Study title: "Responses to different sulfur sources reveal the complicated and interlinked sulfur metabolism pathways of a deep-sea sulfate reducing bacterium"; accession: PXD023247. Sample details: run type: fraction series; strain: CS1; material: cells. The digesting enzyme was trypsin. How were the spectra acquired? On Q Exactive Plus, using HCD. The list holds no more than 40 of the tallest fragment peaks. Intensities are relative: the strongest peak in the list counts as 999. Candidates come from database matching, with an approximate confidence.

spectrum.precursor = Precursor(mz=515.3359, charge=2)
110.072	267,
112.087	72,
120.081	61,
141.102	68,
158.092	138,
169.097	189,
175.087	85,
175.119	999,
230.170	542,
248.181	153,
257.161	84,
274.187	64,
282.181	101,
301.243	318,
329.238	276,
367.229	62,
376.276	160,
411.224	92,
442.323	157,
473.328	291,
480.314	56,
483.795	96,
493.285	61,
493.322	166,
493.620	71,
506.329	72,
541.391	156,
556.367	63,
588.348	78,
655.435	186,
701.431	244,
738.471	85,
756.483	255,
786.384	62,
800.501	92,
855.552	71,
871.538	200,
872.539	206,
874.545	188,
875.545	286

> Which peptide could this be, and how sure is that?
{"(+229.16)-VIVNTVR": 0.99}

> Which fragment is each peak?
175.119 (y1), 274.187 (y2), 588.348 (y5), 701.431 (y6), 329.238 (b1), 442.323 (b2), 541.391 (b3), 655.435 (b4), 756.483 (b5), 855.552 (b6), 158.092 (y1-NH3), 257.161 (y2-NH3), 738.471 (b5-H2O), 301.243 (a1), 506.329 (p-H2O++), 112.087 (imm. R-NH3), 230.170 (cleaved tag)